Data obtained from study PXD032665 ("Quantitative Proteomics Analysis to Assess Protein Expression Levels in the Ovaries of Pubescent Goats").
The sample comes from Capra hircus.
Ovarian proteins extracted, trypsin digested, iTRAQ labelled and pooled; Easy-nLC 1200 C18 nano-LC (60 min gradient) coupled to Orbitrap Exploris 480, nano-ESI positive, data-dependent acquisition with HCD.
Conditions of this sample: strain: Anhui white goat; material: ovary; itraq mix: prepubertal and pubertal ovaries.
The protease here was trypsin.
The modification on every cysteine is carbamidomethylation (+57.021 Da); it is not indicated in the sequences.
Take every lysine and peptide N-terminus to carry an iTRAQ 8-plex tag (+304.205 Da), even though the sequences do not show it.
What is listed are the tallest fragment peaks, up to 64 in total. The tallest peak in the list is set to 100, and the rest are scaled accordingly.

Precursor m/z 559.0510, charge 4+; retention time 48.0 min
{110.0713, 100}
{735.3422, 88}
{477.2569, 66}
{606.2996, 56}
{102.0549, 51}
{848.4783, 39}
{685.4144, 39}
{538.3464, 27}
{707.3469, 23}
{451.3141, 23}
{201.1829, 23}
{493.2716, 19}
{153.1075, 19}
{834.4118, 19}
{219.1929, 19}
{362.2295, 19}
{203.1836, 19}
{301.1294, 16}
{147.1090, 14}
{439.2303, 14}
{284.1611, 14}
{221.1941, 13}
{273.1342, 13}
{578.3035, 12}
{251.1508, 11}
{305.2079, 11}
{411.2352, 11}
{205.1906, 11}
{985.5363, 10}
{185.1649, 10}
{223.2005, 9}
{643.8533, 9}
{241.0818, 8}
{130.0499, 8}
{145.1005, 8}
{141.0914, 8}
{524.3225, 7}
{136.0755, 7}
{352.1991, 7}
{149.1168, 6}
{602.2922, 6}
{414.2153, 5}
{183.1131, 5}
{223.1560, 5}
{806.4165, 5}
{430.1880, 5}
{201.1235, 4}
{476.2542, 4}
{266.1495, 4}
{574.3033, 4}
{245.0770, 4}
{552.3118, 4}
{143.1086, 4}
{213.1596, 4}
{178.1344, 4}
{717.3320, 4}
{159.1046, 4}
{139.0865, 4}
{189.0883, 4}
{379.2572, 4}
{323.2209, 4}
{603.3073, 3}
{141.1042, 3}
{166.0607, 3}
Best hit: GDEEVISTLHYFSK
Certainty: 0.99
Mods: only the fixed ones | Formula: C87[13C]14H157N23[15N]2O31 | Theoretical neutral mass: 2232.1888 Da | Precursor mass error: -6.2 ppm | Explained intensity: 71% | Residues the ladder does not order: S7-L9
Matched peaks: 102.05 imm(E), 110.07 imm(H), 136.08 imm(Y), 183.11 int IS-H2O, 185.16 int VI-CO, 201.12 int IS, 213.16 int VI, 223.16 int LH-CO, 245.08 int DE, 251.15 int LH, 273.13 int HY-CO, 301.13 int HY, 362.23 b1+, 439.23 int STLH, 451.31 y1+, 477.26 b2+, 493.27 y5++, 538.35 y2+, 578.30 a3+, 606.30 b3+, 643.85 y8++, 685.41 y3+, 707.35 a4+, 717.33 b4-H2O+, 735.34 b4+, 806.42 a5+, 834.41 b5+, 848.48 y4+, 985.54 y5+